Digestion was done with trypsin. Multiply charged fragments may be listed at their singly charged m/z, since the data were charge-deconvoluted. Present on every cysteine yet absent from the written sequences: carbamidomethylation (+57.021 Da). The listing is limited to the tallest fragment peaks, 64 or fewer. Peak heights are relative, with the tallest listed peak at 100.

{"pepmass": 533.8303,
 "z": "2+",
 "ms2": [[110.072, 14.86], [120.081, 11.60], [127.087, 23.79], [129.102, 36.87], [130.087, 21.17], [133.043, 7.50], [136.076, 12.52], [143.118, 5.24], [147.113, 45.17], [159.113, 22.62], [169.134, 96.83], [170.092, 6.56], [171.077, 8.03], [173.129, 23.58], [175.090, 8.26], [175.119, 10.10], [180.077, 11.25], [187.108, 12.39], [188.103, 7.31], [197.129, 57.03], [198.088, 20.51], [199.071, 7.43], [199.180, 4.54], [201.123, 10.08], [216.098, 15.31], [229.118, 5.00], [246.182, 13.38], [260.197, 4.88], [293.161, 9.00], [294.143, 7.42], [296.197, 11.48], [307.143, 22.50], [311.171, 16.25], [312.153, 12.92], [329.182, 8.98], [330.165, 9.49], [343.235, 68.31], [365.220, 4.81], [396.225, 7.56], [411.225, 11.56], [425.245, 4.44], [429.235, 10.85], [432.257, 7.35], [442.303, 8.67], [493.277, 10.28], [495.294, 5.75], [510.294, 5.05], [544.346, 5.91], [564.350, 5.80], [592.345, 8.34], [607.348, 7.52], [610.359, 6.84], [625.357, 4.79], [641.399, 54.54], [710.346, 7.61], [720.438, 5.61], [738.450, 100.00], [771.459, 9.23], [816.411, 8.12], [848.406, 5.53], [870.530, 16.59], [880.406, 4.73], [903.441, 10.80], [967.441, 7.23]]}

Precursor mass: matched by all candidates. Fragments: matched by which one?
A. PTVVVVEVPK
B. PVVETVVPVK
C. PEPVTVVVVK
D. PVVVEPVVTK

The answer is PVVETVVPVK, option B.

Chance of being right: 0.99
Labelled peaks: 169.134 is a_2, 343.235 is y_3, 197.129 is b_2, 147.113 is y_1, 129.102 is y_1-H2O, 130.087 is y_1-NH3, 870.530 is y_8, 246.182 is y_2, 296.197 is b_3, 429.235 is VVET internal, 330.165 is VET internal, 771.459 is y_7, 442.303 is y_4, 607.348 is b_6-H2O, 625.357 is b_6, 425.245 is b_4